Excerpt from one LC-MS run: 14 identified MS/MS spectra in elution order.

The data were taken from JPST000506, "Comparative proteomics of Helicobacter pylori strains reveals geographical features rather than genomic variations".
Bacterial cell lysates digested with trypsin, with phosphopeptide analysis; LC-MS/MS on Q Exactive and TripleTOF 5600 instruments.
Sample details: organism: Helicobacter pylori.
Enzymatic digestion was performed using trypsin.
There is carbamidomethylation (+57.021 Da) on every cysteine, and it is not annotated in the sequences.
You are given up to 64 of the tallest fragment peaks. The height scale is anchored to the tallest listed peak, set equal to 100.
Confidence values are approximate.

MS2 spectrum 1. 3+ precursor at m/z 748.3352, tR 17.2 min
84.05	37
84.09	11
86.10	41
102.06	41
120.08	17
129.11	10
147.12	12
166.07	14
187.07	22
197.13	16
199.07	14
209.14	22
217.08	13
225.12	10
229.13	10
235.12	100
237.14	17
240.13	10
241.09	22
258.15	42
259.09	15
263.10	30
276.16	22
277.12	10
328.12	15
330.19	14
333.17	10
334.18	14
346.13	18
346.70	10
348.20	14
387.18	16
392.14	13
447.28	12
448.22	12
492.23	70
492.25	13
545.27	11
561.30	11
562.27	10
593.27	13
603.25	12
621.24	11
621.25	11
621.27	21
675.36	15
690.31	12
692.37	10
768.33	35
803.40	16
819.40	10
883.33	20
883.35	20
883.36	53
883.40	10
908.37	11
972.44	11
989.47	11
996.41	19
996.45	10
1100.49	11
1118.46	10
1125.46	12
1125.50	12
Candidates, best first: {"IPHVNNQEGEEIDFESEEK": 0.99}
Theoretical neutral mass: 2242.0026 Da | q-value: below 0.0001
Identified fragments:
84.05	37	none
84.09	11	none
86.10	41	none
102.06	41	none
120.08	17	imm. F
129.11	10	none
147.12	12	y1
166.07	14	none
187.07	22	none
197.13	16	none
199.07	14	none
209.14	22	none
217.08	13	none
225.12	10	none
229.13	10	none
235.12	100	none
237.14	17	none
240.13	10	none
241.09	22	none
258.15	42	y2-H2O
259.09	15	none
263.10	30	none
276.16	22	y2
277.12	10	none
328.12	15	internal ESE-H2O
330.19	14	b3-H2O
333.17	10	none
334.18	14	internal PHV
346.13	18	internal ESE
346.70	10	none
348.20	14	b3
387.18	16	y3-H2O
392.14	13	internal DFE
447.28	12	b4
448.22	12	internal PHVN
492.23	70	y4
492.25	13	none
545.27	11	none
561.30	11	b5
562.27	10	internal PHVNN
593.27	13	none
603.25	12	y5-H2O
621.24	11	none
621.25	11	none
621.27	21	y5
675.36	15	b6
690.31	12	none
692.37	10	none
768.33	35	y6
803.40	16	b7
819.40	10	none
883.33	20	none
883.35	20	none
883.36	53	y7
883.40	10	none
908.37	11	none
972.44	11	b9-NH3
989.47	11	b9
996.41	19	none
996.45	10	y8
1100.49	11	b10-H2O
1118.46	10	none
1125.46	12	none
1125.50	12	y9

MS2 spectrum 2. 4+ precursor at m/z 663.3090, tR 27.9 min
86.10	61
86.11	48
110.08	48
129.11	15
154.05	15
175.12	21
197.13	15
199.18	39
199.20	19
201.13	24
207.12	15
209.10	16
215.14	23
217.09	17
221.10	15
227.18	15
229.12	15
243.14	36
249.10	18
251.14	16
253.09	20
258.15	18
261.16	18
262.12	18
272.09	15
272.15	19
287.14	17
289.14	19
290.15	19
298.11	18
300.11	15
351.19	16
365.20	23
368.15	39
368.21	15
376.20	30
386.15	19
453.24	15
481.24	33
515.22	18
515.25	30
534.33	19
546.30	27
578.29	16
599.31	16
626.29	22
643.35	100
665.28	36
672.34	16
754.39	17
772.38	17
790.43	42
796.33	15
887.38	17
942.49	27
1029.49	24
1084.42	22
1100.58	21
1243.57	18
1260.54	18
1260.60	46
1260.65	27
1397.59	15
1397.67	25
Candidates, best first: {"LLSDSM[Oxidation]ESFNIHCASGIEPNREK": 0.90}
Theoretical neutral mass: 2649.2163 Da | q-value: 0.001 | Source protein: Fumarate hydratase class II (fumC, O25883)
Identified fragments:
86.10	61	a1
86.11	48	none
110.08	48	none
129.11	15	none
154.05	15	none
175.12	21	none
197.13	15	none
199.18	39	a2
199.20	19	none
201.13	24	none
207.12	15	none
209.10	16	none
215.14	23	none
217.09	17	none
221.10	15	none
227.18	15	b2
229.12	15	none
243.14	36	none
249.10	18	none
251.14	16	none
253.09	20	none
258.15	18	y2-H2O
261.16	18	none
262.12	18	none
272.09	15	none
272.15	19	none
287.14	17	none
289.14	19	none
290.15	19	none
298.11	18	none
300.11	15	none
351.19	16	none
365.20	23	none
368.15	39	none
368.21	15	none
376.20	30	none
386.15	19	none
453.24	15	none
481.24	33	none
515.22	18	none
515.25	30	y9^2+
534.33	19	none
546.30	27	y4
578.29	16	none
599.31	16	b6-CH4SO
626.29	22	none
643.35	100	y5
665.28	36	none
672.34	16	none
754.39	17	y6-H2O
772.38	17	y6
790.43	42	none
796.33	15	none
887.38	17	none
942.49	27	y8
1029.49	24	y9
1084.42	22	none
1100.58	21	y10
1243.57	18	y11-NH3
1260.54	18	y22-NH3^2+
1260.60	46	y11
1260.65	27	none
1397.59	15	none
1397.67	25	y12
Likely co-fragmented peptide: TEHLPVIINSSMSSDSNR, charge 3, m/z 662.99; its peaks: b4 481.24, b5 578.29, y6 665.28, b7 790.43, y7 796.33, y10 1084.42

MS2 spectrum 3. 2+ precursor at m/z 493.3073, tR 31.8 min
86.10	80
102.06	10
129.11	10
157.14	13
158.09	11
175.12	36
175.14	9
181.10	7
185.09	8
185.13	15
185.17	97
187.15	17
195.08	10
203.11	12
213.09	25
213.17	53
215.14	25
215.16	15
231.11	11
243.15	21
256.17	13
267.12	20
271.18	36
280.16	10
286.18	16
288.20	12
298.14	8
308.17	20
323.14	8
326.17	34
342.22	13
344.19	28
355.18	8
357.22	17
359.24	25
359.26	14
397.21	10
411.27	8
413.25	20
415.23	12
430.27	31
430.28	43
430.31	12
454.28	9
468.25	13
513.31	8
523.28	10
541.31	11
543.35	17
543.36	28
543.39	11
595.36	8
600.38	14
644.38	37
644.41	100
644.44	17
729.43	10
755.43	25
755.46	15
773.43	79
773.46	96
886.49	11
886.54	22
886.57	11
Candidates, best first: {"VLETIAALR": 0.99}
Theoretical neutral mass: 984.5968 Da | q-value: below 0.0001
Identified fragments:
86.10	80	none
102.06	10	none
129.11	10	none
157.14	13	internal IA-CO
158.09	11	y1-NH3
175.12	36	y1
175.14	9	none
181.10	7	none
185.09	8	none
185.13	15	internal IA
185.17	97	a2
187.15	17	internal TI-CO
195.08	10	none
203.11	12	none
213.09	25	none
213.17	53	b2
215.14	25	internal TI
215.16	15	none
231.11	11	none
243.15	21	none
256.17	13	none
267.12	20	none
271.18	36	y2-NH3
280.16	10	none
286.18	16	internal TIA
288.20	12	y2
298.14	8	none
308.17	20	none
323.14	8	none
326.17	34	internal LET-H2O
342.22	13	y3-NH3
344.19	28	internal LET
355.18	8	none
357.22	17	internal TIAA
359.24	25	y3
359.26	14	none
397.21	10	none
411.27	8	none
413.25	20	y4-NH3
415.23	12	internal ETIA
430.27	31	none
430.28	43	y4
430.31	12	none
454.28	9	none
468.25	13	none
513.31	8	none
523.28	10	none
541.31	11	none
543.35	17	none
543.36	28	y5
543.39	11	none
595.36	8	none
600.38	14	none
644.38	37	none
644.41	100	y6
644.44	17	none
729.43	10	none
755.43	25	none
755.46	15	y7-H2O
773.43	79	none
773.46	96	y7
886.49	11	none
886.54	22	y8
886.57	11	none

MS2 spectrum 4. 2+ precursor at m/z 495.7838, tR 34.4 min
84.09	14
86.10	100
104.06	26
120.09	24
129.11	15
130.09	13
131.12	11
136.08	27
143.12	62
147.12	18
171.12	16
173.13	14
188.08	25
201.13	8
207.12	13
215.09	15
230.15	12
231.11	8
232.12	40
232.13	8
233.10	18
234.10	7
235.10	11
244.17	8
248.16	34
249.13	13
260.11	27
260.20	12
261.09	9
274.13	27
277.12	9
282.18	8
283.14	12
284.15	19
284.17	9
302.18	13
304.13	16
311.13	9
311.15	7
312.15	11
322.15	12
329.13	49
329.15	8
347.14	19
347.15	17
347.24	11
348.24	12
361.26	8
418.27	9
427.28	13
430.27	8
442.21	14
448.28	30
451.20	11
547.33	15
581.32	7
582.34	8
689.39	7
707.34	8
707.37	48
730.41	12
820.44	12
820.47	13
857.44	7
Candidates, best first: {"GLICVSLTK": 0.99}
Theoretical neutral mass: 989.5580 Da | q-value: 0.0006 | Source protein: 3,4-dihydroxy-2-butanone 4-phosphate synthase (ribB, O25484)
Identified fragments:
84.09	14	none
86.10	100	none
104.06	26	none
120.09	24	none
129.11	15	y1-H2O
130.09	13	y1-NH3
131.12	11	none
136.08	27	none
143.12	62	a2
147.12	18	y1
171.12	16	b2
173.13	14	none
188.08	25	none
201.13	8	none
207.12	13	none
215.09	15	none
230.15	12	y2-H2O
231.11	8	none
232.12	40	none
232.13	8	none
233.10	18	none
234.10	7	none
235.10	11	none
244.17	8	none
248.16	34	y2
249.13	13	none
260.11	27	none
260.20	12	none
261.09	9	none
274.13	27	none
277.12	9	none
282.18	8	none
283.14	12	none
284.15	19	none
284.17	9	internal SLT-H2O
302.18	13	internal SLT
304.13	16	none
311.13	9	none
311.15	7	none
312.15	11	none
322.15	12	none
329.13	49	internal CVS-H2O
329.15	8	none
347.14	19	internal CVS
347.15	17	none
347.24	11	none
348.24	12	none
361.26	8	y3
418.27	9	none
427.28	13	none
430.27	8	y4-H2O
442.21	14	none
448.28	30	y4
451.20	11	none
547.33	15	y5
581.32	7	none
582.34	8	none
689.39	7	y6-H2O
707.34	8	none
707.37	48	y6
730.41	12	none
820.44	12	none
820.47	13	y7
857.44	7	none

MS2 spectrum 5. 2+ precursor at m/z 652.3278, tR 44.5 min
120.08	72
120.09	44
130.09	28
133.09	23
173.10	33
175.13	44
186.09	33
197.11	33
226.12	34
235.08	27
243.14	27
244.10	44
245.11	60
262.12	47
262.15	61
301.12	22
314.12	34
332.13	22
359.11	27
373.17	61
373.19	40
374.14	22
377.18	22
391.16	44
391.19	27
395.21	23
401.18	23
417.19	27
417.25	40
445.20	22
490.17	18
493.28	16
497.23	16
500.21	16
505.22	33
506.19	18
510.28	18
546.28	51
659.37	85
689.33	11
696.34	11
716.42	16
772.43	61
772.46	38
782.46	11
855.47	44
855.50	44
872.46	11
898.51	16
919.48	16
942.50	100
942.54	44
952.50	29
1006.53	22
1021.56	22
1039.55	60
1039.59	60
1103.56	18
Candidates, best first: {"AEPSM[Oxidation]ILELER": 0.90}
Theoretical neutral mass: 1302.6490 Da | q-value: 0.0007 | Source protein: Small ribosomal subunit protein bS6 (rpsF, A0A0B2E843)
Identified fragments:
120.08	72	none
120.09	44	none
130.09	28	none
133.09	23	none
173.10	33	none
175.13	44	none
186.09	33	none
197.11	33	none
226.12	34	none
235.08	27	none
243.14	27	none
244.10	44	none
245.11	60	none
262.12	47	none
262.15	61	none
301.12	22	none
314.12	34	none
332.13	22	none
359.11	27	none
373.17	61	none
373.19	40	none
374.14	22	none
377.18	22	none
391.16	44	none
391.19	27	none
395.21	23	none
401.18	23	none
417.19	27	none
417.25	40	y3
445.20	22	none
490.17	18	none
493.28	16	none
497.23	16	none
500.21	16	none
505.22	33	none
506.19	18	none
510.28	18	none
546.28	51	y4
659.37	85	y5
689.33	11	none
696.34	11	none
716.42	16	none
772.43	61	none
772.46	38	y6
782.46	11	none
855.47	44	none
855.50	44	y7-CH4SO
872.46	11	none
898.51	16	none
919.48	16	y7
942.50	100	none
942.54	44	none
952.50	29	none
1006.53	22	y8
1021.56	22	none
1039.55	60	none
1039.59	60	none
1103.56	18	y9

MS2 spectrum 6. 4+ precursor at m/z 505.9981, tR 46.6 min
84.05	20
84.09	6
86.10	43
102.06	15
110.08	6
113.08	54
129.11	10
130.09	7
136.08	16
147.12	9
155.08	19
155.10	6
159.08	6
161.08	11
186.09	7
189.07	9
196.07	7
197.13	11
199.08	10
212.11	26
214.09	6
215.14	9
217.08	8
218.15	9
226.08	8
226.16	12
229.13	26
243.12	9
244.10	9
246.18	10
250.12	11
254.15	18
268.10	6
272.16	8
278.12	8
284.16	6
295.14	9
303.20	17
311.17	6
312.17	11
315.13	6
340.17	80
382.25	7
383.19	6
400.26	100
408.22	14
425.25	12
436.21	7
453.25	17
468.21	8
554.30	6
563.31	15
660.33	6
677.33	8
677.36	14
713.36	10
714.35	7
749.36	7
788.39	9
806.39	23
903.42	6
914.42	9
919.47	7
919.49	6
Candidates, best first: {"GMPGGQITGSSEIENYPGVK": 0.90}
Theoretical neutral mass: 2019.9572 Da | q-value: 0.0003 | Source protein: Thioredoxin reductase (trxB, P56431)
Identified fragments:
84.05	20	none
84.09	6	none
86.10	43	none
102.06	15	none
110.08	6	none
113.08	54	none
129.11	10	none
130.09	7	none
136.08	16	none
147.12	9	y1
155.08	19	none
155.10	6	none
159.08	6	none
161.08	11	a2
186.09	7	none
189.07	9	b2
196.07	7	none
197.13	11	none
199.08	10	none
212.11	26	none
214.09	6	none
215.14	9	none
217.08	8	none
218.15	9	none
226.08	8	none
226.16	12	none
229.13	26	none
243.12	9	none
244.10	9	none
246.18	10	y2
250.12	11	none
254.15	18	internal PGV
268.10	6	none
272.16	8	internal ITG
278.12	8	none
284.16	6	none
295.14	9	none
303.20	17	y3
311.17	6	none
312.17	11	none
315.13	6	none
340.17	80	internal PGGQ
382.25	7	y4-H2O
383.19	6	none
400.26	100	y4
408.22	14	none
425.25	12	none
436.21	7	none
453.25	17	internal PGGQI
468.21	8	none
554.30	6	internal PGGQIT
563.31	15	y5
660.33	6	y6-NH3
677.33	8	none
677.36	14	y6
713.36	10	none
714.35	7	none
749.36	7	none
788.39	9	y7-H2O
806.39	23	y7
903.42	6	none
914.42	9	none
919.47	7	none
919.49	6	y8

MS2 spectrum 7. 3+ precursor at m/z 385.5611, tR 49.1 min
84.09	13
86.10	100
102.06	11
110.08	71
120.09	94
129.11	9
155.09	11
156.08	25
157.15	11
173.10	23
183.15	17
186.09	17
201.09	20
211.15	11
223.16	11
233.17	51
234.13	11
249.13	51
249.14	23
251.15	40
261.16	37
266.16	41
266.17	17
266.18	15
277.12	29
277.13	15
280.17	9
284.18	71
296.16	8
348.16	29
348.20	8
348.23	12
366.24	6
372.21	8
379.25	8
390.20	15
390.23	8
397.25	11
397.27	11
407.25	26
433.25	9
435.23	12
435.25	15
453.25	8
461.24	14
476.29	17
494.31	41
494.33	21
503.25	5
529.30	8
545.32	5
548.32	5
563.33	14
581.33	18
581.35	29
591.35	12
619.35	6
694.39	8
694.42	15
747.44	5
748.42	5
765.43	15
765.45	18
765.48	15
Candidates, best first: {"LFEALSPLHK": 0.99}
Theoretical neutral mass: 1153.6495 Da | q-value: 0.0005
Identified fragments:
84.09	13	none
86.10	100	none
102.06	11	none
110.08	71	none
120.09	94	none
129.11	9	none
155.09	11	none
156.08	25	none
157.15	11	none
173.10	23	none
183.15	17	none
186.09	17	none
201.09	20	none
211.15	11	none
223.16	11	none
233.17	51	a2
234.13	11	none
249.13	51	none
249.14	23	none
251.15	40	none
261.16	37	b2
266.16	41	y2-H2O
266.17	17	none
266.18	15	none
277.12	29	none
277.13	15	none
280.17	9	none
284.18	71	y2
296.16	8	none
348.16	29	internal FEA
348.20	8	internal PLH
348.23	12	none
366.24	6	none
372.21	8	none
379.25	8	y3-H2O
390.20	15	b3
390.23	8	none
397.25	11	y3
397.27	11	none
407.25	26	none
433.25	9	none
435.23	12	internal SPLH
435.25	15	none
453.25	8	none
461.24	14	b4
476.29	17	y4-H2O
494.31	41	y4
494.33	21	none
503.25	5	none
529.30	8	none
545.32	5	none
548.32	5	none
563.33	14	y5-H2O
581.33	18	none
581.35	29	y5
591.35	12	none
619.35	6	none
694.39	8	none
694.42	15	y6
747.44	5	y7-H2O
748.42	5	y7-NH3
765.43	15	none
765.45	18	y7
765.48	15	none

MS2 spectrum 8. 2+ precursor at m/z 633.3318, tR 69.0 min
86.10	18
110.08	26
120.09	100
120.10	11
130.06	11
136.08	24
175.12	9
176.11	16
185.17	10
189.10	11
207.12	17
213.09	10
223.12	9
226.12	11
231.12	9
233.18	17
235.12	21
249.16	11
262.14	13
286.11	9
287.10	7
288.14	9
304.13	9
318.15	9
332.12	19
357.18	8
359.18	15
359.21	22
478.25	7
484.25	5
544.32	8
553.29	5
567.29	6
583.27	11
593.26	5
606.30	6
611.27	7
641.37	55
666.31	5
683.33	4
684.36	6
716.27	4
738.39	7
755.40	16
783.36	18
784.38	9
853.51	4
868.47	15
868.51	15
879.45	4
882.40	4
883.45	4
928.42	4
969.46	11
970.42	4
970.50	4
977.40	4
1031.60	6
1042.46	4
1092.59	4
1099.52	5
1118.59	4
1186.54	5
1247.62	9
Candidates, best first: {"FSYLNPAGIGAR": 0.99}
Theoretical neutral mass: 1264.6564 Da | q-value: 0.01
Identified fragments:
86.10	18	none
110.08	26	none
120.09	100	a1
120.10	11	none
130.06	11	none
136.08	24	none
175.12	9	y1
176.11	16	none
185.17	10	none
189.10	11	none
207.12	17	a2
213.09	10	none
223.12	9	none
226.12	11	none
231.12	9	none
233.18	17	none
235.12	21	b2
249.16	11	none
262.14	13	none
286.11	9	none
287.10	7	none
288.14	9	none
304.13	9	none
318.15	9	none
332.12	19	none
357.18	8	none
359.18	15	none
359.21	22	none
478.25	7	none
484.25	5	none
544.32	8	y6
553.29	5	none
567.29	6	none
583.27	11	none
593.26	5	none
606.30	6	none
611.27	7	none
641.37	55	y7
666.31	5	none
683.33	4	none
684.36	6	none
716.27	4	none
738.39	7	y8-NH3
755.40	16	y8
783.36	18	none
784.38	9	none
853.51	4	none
868.47	15	none
868.51	15	y9
879.45	4	none
882.40	4	none
883.45	4	none
928.42	4	none
969.46	11	none
970.42	4	none
970.50	4	none
977.40	4	none
1031.60	6	y10
1042.46	4	none
1092.59	4	none
1099.52	5	none
1118.59	4	y11
1186.54	5	none
1247.62	9	none

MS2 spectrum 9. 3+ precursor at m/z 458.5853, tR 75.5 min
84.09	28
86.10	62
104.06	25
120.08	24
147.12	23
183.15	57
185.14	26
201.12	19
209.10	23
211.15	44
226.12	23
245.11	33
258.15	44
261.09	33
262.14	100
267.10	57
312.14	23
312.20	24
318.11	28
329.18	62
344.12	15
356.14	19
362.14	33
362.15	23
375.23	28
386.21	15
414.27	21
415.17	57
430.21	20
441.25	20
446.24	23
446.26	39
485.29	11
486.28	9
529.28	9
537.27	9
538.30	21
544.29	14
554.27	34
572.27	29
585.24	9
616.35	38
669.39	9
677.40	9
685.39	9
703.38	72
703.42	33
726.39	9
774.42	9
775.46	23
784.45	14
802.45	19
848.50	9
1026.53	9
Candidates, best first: {"METPIVSGIALDK": 0.99}
Theoretical neutral mass: 1372.7272 Da | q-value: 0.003 | Source protein: Aspartokinase (lysC, O25827)
Identified fragments:
84.09	28	none
86.10	62	none
104.06	25	none
120.08	24	none
147.12	23	y1
183.15	57	none
185.14	26	none
201.12	19	none
209.10	23	none
211.15	44	none
226.12	23	none
245.11	33	y2-NH3
258.15	44	none
261.09	33	b2
262.14	100	y2
267.10	57	none
312.14	23	none
312.20	24	internal TPI
318.11	28	none
329.18	62	internal SGIA
344.12	15	b3-H2O
356.14	19	none
362.14	33	b3
362.15	23	none
375.23	28	y3
386.21	15	none
414.27	21	none
415.17	57	none
430.21	20	none
441.25	20	none
446.24	23	none
446.26	39	y4
485.29	11	none
486.28	9	none
529.28	9	none
537.27	9	none
538.30	21	none
544.29	14	none
554.27	34	b5-H2O
572.27	29	b5
585.24	9	none
616.35	38	y6
669.39	9	none
677.40	9	none
685.39	9	y7-H2O
703.38	72	y7
703.42	33	none
726.39	9	none
774.42	9	none
775.46	23	none
784.45	14	y8-H2O
802.45	19	y8
848.50	9	none
1026.53	9	none

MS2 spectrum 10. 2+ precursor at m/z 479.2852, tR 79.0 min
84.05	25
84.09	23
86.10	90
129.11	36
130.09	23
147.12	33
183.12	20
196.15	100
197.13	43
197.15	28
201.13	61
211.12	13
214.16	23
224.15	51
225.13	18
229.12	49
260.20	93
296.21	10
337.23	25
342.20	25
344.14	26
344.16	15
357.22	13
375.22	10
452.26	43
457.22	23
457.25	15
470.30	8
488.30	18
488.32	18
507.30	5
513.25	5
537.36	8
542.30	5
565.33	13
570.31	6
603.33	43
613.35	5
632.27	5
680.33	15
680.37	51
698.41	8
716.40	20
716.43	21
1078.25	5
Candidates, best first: {"QLLDLDIK": 0.99}
Theoretical neutral mass: 956.5542 Da | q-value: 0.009 | Source protein: Polyamine aminopropyltransferase (speE, O25503)
Identified fragments:
84.05	25	none
84.09	23	none
86.10	90	none
129.11	36	none
130.09	23	y1-NH3
147.12	33	y1
183.12	20	none
196.15	100	none
197.13	43	none
197.15	28	none
201.13	61	none
211.12	13	none
214.16	23	a2
224.15	51	b2-H2O
225.13	18	b2-NH3
229.12	49	none
260.20	93	y2
296.21	10	none
337.23	25	b3-H2O
342.20	25	internal LLD
344.14	26	internal DLD
344.16	15	none
357.22	13	y3-H2O
375.22	10	y3
452.26	43	b4-H2O
457.22	23	none
457.25	15	none
470.30	8	y4-H2O
488.30	18	y4
488.32	18	none
507.30	5	none
513.25	5	none
537.36	8	none
542.30	5	none
565.33	13	b5-H2O
570.31	6	none
603.33	43	y5
613.35	5	none
632.27	5	none
680.33	15	none
680.37	51	b6-H2O
698.41	8	y6-H2O
716.40	20	none
716.43	21	y6
1078.25	5	none

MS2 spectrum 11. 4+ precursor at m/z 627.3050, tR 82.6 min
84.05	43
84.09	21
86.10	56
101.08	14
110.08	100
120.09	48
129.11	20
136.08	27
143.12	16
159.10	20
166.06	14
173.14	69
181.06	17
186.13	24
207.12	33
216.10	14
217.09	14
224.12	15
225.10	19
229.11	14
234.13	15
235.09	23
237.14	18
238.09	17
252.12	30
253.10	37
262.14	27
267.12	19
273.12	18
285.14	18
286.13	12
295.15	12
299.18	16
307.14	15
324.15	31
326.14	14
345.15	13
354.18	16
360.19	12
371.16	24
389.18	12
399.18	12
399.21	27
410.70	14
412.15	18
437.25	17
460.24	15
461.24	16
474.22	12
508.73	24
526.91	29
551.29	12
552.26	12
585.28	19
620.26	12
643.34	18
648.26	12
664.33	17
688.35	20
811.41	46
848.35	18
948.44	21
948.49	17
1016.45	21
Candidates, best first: {"SLVHNHCVSFSQGIQNLWHDK": 0.90}
Theoretical neutral mass: 2505.1972 Da | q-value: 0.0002
Identified fragments:
84.05	43	none
84.09	21	none
86.10	56	none
101.08	14	none
110.08	100	none
120.09	48	none
129.11	20	none
136.08	27	none
143.12	16	none
159.10	20	none
166.06	14	none
173.14	69	a2
181.06	17	none
186.13	24	none
207.12	33	none
216.10	14	none
217.09	14	none
224.12	15	none
225.10	19	none
229.11	14	none
234.13	15	none
235.09	23	none
237.14	18	none
238.09	17	none
252.12	30	none
253.10	37	none
262.14	27	y2
267.12	19	none
273.12	18	none
285.14	18	none
286.13	12	none
295.15	12	none
299.18	16	none
307.14	15	none
324.15	31	none
326.14	14	none
345.15	13	none
354.18	16	none
360.19	12	none
371.16	24	none
389.18	12	none
399.18	12	none
399.21	27	y3
410.70	14	none
412.15	18	none
437.25	17	b4
460.24	15	none
461.24	16	none
474.22	12	b8^2+
508.73	24	b9-H2O^2+
526.91	29	none
551.29	12	b5
552.26	12	none
585.28	19	y4
620.26	12	none
643.34	18	none
648.26	12	none
664.33	17	none
688.35	20	b6
811.41	46	none
848.35	18	b7
948.44	21	none
948.49	17	none
1016.45	21	b9-H2O

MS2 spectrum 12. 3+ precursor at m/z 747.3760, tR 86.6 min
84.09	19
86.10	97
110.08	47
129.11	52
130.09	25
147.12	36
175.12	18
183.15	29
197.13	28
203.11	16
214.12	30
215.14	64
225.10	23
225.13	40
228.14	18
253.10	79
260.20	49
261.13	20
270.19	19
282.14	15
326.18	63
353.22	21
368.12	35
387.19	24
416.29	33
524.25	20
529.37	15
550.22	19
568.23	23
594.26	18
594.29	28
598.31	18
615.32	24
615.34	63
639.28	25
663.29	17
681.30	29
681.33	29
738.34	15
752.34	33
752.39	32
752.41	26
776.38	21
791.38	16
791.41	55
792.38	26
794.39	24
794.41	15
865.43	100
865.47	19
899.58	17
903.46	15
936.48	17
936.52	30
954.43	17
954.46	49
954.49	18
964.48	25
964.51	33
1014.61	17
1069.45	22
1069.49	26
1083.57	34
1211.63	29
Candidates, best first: {"EIGVDTGGSNVQFAIHPETLR": 0.90}
Theoretical neutral mass: 2239.1233 Da | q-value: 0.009 | Source protein: Carbamoyl phosphate synthase large chain (carB, O25577)
Identified fragments:
84.09	19	none
86.10	97	none
110.08	47	none
129.11	52	none
130.09	25	none
147.12	36	none
175.12	18	y1
183.15	29	none
197.13	28	none
203.11	16	none
214.12	30	none
215.14	64	a2
225.10	23	none
225.13	40	b2-H2O
228.14	18	none
253.10	79	none
260.20	49	none
261.13	20	none
270.19	19	y2-H2O
282.14	15	b3-H2O
326.18	63	none
353.22	21	none
368.12	35	none
387.19	24	none
416.29	33	none
524.25	20	none
529.37	15	none
550.22	19	none
568.23	23	none
594.26	18	none
594.29	28	none
598.31	18	y5-NH3
615.32	24	b6
615.34	63	y5
639.28	25	none
663.29	17	none
681.30	29	none
681.33	29	none
738.34	15	none
752.34	33	none
752.39	32	none
752.41	26	y6
776.38	21	y14-NH3^2+
791.38	16	none
791.41	55	none
792.38	26	none
794.39	24	none
794.41	15	none
865.43	100	none
865.47	19	y7
899.58	17	none
903.46	15	none
936.48	17	none
936.52	30	y8
954.43	17	none
954.46	49	none
954.49	18	none
964.48	25	none
964.51	33	none
1014.61	17	none
1069.45	22	none
1069.49	26	none
1083.57	34	y9
1211.63	29	y10
Likely co-fragmented peptide: ILDHDSIAVIGVIK, charge 2, m/z 746.93; its peaks: y4 416.29, y5 529.37, b5 594.29, b6 681.33, b7 794.39, b8 865.43, y9 899.58, b9 964.51, y10 1014.61

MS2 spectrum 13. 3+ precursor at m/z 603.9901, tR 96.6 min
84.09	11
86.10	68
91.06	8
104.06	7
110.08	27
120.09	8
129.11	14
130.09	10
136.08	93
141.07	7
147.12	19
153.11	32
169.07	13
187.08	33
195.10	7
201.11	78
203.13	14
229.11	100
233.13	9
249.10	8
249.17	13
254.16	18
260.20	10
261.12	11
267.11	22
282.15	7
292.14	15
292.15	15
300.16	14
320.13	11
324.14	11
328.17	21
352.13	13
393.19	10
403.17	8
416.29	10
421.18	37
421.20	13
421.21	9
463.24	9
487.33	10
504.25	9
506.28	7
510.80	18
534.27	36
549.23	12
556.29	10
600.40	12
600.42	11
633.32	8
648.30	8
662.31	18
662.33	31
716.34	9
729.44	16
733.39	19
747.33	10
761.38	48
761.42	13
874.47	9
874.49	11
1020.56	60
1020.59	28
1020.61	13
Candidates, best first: {"EGIYPMVPGHEIAGVIK": 0.99}
Theoretical neutral mass: 1808.9495 Da | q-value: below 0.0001
Identified fragments:
84.09	11	none
86.10	68	none
91.06	8	none
104.06	7	none
110.08	27	none
120.09	8	none
129.11	14	none
130.09	10	none
136.08	93	none
141.07	7	none
147.12	19	y1
153.11	32	none
169.07	13	b2-H2O
187.08	33	b2
195.10	7	none
201.11	78	none
203.13	14	none
229.11	100	none
233.13	9	none
249.10	8	none
249.17	13	none
254.16	18	none
260.20	10	y2
261.12	11	none
267.11	22	none
282.15	7	b3-H2O
292.14	15	none
292.15	15	none
300.16	14	b3
320.13	11	none
324.14	11	none
328.17	21	none
352.13	13	none
393.19	10	none
403.17	8	none
416.29	10	y4
421.18	37	none
421.20	13	none
421.21	9	none
463.24	9	none
487.33	10	y5
504.25	9	none
506.28	7	none
510.80	18	y10^2+
534.27	36	none
549.23	12	none
556.29	10	none
600.40	12	none
600.42	11	y6
633.32	8	none
648.30	8	none
662.31	18	none
662.33	31	b12^2+
716.34	9	none
729.44	16	y7
733.39	19	none
747.33	10	none
761.38	48	none
761.42	13	none
874.47	9	none
874.49	11	none
1020.56	60	none
1020.59	28	y10
1020.61	13	none

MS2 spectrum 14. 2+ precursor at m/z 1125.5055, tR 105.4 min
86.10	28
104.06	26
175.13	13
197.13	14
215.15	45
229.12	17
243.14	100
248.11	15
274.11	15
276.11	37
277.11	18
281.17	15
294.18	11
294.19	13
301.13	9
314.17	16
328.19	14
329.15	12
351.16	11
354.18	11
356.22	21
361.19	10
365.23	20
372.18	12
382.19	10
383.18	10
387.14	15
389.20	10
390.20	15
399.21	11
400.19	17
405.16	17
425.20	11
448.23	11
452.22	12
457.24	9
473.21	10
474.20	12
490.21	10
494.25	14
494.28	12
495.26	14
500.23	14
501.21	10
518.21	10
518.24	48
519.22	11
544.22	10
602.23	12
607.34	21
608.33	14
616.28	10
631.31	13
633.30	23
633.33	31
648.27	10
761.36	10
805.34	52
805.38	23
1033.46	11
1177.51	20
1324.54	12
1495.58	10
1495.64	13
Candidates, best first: {"LELVDGQGNFGSIDGDNAAAMR": 0.90}
Theoretical neutral mass: 2249.0383 Da | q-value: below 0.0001 | Source protein: DNA gyrase subunit A (gyrA, P48370)
Identified fragments:
86.10	28	none
104.06	26	none
175.13	13	none
197.13	14	none
215.15	45	a2
229.12	17	none
243.14	100	b2
248.11	15	none
274.11	15	none
276.11	37	none
277.11	18	none
281.17	15	none
294.18	11	none
294.19	13	none
301.13	9	none
314.17	16	none
328.19	14	internal LVD
329.15	12	none
351.16	11	none
354.18	11	none
356.22	21	b3
361.19	10	none
365.23	20	none
372.18	12	none
382.19	10	none
383.18	10	none
387.14	15	none
389.20	10	none
390.20	15	none
399.21	11	none
400.19	17	internal VDGQ
405.16	17	none
425.20	11	none
448.23	11	y4
452.22	12	none
457.24	9	internal ELVD
473.21	10	none
474.20	12	none
490.21	10	none
494.25	14	none
494.28	12	none
495.26	14	none
500.23	14	none
501.21	10	none
518.21	10	none
518.24	48	none
519.22	11	none
544.22	10	none
602.23	12	none
607.34	21	none
608.33	14	none
616.28	10	y6-NH3
631.31	13	none
633.30	23	none
633.33	31	y6
648.27	10	none
761.36	10	none
805.34	52	none
805.38	23	y8
1033.46	11	y10
1177.51	20	y12
1324.54	12	none
1495.58	10	none
1495.64	13	y15